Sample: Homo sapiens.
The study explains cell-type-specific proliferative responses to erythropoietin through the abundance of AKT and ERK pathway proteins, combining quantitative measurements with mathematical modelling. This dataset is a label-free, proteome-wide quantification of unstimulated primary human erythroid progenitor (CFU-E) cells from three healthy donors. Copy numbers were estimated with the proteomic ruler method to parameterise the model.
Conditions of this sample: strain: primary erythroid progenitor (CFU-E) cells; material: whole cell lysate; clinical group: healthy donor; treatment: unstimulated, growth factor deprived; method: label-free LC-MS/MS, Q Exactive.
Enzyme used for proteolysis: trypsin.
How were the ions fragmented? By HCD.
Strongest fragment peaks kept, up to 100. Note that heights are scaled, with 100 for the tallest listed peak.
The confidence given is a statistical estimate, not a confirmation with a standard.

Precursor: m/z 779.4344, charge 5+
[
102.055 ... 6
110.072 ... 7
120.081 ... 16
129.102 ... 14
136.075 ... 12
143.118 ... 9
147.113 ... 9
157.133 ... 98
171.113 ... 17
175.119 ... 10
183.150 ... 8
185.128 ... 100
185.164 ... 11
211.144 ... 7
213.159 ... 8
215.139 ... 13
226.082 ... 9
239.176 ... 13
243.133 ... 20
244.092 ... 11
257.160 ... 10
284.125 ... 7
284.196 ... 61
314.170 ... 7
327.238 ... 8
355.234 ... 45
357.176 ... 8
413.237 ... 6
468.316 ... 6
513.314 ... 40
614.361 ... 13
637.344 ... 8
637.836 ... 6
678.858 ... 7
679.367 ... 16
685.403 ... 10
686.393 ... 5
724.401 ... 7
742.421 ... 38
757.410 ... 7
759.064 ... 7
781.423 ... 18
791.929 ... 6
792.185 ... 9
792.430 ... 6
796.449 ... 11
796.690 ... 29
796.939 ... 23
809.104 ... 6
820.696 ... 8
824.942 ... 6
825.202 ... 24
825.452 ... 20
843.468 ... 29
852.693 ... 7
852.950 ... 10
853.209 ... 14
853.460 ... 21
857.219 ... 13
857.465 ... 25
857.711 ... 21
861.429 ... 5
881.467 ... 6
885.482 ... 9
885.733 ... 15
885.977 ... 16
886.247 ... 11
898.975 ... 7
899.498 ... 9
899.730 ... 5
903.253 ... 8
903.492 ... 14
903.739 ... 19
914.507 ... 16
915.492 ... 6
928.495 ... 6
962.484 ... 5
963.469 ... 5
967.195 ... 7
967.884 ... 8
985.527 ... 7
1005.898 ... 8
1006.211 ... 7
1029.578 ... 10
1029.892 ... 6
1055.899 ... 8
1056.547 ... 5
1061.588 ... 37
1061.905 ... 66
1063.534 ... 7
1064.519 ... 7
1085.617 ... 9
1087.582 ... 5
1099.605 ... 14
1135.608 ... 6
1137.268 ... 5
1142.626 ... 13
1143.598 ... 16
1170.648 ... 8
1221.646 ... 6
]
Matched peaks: y1 (175.119) | y5 (513.314) | y5++ (257.160) | y6 (614.361) | y7 (685.403) | y8 (742.421) | y9 (843.468) | y10 (914.507) | y21+++ (686.393) | y22+++ (724.401) | y32+++ (1061.588) | y33+++ (1099.605) | y34+++ (1142.626) | b2 (185.128) | b3 (284.196) | b4 (355.234) | b5 (468.316) | y9-H2O (825.452) | y9-H2O++ (413.237) | b17-NH3++ (853.460) | a2 (157.133) | a4 (327.238) | internal VA-CO (143.118) | internal VA (171.113) | internal PI-CO (183.150) | internal IV-CO (185.164) | internal PI (211.144) | internal IV (213.159) | internal IE-CO (215.139) | internal EN-H2O (226.082) | internal IE (243.133) | internal EN (244.092) | internal PAD (284.125) | internal AIE (314.170) | internal IEN (357.176) | immonium E (102.055) | immonium F (120.081)
Best candidate: AIVAIENPADVSVISSRNTGQRAVLKFAAATGATPIAGR - high, 90%
Modifications: none | Elemental formula: C169H286N52O53 | Intensity explained: 53%